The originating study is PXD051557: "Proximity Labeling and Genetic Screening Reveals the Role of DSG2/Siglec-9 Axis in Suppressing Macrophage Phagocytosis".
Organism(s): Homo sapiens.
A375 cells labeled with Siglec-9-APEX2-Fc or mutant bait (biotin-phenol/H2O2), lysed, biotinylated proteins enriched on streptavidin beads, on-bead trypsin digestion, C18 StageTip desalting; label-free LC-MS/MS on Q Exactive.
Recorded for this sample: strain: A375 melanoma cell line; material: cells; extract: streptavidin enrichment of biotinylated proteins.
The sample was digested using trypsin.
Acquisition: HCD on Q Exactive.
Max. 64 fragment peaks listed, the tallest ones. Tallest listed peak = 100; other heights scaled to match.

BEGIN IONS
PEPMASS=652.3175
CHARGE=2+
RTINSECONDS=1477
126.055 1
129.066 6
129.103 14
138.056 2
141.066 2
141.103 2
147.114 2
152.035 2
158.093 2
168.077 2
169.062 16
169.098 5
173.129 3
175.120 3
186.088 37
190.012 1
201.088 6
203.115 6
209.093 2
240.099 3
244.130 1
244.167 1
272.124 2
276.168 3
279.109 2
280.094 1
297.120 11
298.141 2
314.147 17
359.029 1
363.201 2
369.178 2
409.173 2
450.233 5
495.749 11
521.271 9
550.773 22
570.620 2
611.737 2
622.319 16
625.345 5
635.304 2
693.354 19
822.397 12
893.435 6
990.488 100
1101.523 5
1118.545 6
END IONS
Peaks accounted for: 175.12 -> y(1)+ | 363.20 -> y(3)+ | 450.23 -> y(4)+ | 521.27 -> y(5)+ | 622.32 -> y(6)+ | 693.35 -> y(7)+ | 822.40 -> y(8)+ | 893.44 -> y(9)+ | 990.49 -> y(10)+ | 495.75 -> y(10)++ | 1118.55 -> y(11)+ | 186.09 -> b(2)+ | 314.15 -> b(3)+ | 1101.52 -> y(11)-NH3+ | 550.77 -> y(11)-H2O++ | 168.08 -> b(2)-H2O+ | 169.06 -> b(2)-NH3+ | 297.12 -> b(3)-NH3+ | 158.09 -> a(2)+ | 141.10 -> int(PA-CO) | 169.10 -> int(PA) | 201.09 -> int(AE) | 244.13 -> int(ATA) | 272.12 -> int(AEA) | 298.14 -> int(PAE) | 369.18 -> int(PAEA)
Top candidate: GQQPAEATASTSR
Posterior probability: 99%
PTMs: none
Molecular formula: C51H86N18O22
Calculated monoisotopic mass: 1302.6164 Da
Mass error: +3.1 ppm
Intensity explained: 83%
Bonds covered: 10 of 12
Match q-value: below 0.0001
Taxon: Homo sapiens
Measured neutral mass: 1302.620 Da
Order not fixed by the main ion series: G1-Q2, T11-S12